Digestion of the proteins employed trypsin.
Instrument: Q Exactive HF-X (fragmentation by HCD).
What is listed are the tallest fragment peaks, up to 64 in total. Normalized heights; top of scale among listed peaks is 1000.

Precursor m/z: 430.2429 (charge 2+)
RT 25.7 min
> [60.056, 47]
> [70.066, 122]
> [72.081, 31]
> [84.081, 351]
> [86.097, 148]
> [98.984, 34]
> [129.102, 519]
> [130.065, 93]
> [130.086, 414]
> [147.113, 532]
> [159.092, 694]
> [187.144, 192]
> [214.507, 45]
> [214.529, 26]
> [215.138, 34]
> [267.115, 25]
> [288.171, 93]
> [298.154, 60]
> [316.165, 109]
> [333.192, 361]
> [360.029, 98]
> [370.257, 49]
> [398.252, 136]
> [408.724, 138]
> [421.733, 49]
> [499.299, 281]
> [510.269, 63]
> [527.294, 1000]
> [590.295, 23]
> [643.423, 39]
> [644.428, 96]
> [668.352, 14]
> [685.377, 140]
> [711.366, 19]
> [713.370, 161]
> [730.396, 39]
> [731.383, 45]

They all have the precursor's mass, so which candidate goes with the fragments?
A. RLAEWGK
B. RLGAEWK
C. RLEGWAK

B, RLGAEWK. Matched b and y ions by option: 3 for A, 6 for B and 3 for C.

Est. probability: 95%
Annotation:
84.081 immonium K-17
86.097 immonium L/I
129.102 y1-18
130.086 y1-17
147.113 y1
159.092 immonium W
316.165 y2-17
333.192 y2
370.257 a4
398.252 b4
421.733 precursor-17^2+
499.299 a5
510.269 b5-17
527.294 b5
590.295 y5
685.377 a6
713.370 b6